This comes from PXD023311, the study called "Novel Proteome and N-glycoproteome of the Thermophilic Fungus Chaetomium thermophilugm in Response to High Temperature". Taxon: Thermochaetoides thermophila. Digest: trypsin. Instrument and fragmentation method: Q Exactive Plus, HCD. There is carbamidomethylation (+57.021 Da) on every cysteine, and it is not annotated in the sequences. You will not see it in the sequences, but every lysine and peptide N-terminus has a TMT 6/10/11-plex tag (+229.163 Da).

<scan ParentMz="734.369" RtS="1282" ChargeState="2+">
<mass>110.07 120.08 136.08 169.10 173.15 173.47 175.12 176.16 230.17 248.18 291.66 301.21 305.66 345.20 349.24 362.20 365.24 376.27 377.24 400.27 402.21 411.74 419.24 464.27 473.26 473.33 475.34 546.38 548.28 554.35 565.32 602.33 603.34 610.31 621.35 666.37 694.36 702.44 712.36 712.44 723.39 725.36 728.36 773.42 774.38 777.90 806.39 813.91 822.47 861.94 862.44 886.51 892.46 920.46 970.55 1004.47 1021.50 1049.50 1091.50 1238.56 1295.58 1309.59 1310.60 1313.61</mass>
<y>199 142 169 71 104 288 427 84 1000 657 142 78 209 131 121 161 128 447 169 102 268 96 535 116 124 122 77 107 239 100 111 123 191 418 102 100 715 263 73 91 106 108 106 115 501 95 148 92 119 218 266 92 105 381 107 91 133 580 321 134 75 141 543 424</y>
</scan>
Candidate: FSTEPEEPFR
Confidence: confident
Elemental formula: C64[13C]4H99N14[15N]O21
Theoretical neutral mass: 1466.7244 Da
Explained intensity: 45%
Protein's organism: Chaetomium thermophilum
Precursor neutral mass: 1466.723 Da
Stretches of unproven order: P5-E6, P8-F9
Fragment assignments: y1 175.12, y3 419.24, y4 548.28, y6 774.38, y8 1004.47, y9 1091.50, b1 377.24, b2 464.27, b3 565.32, b4 694.36, b6 920.46, b7 1049.50, y3-NH3 402.21, a1 349.24, a4 666.37, a6 892.46, a7 1021.50, p-H2O²⁺ 725.36, immonium F 120.08, whole tag 230.17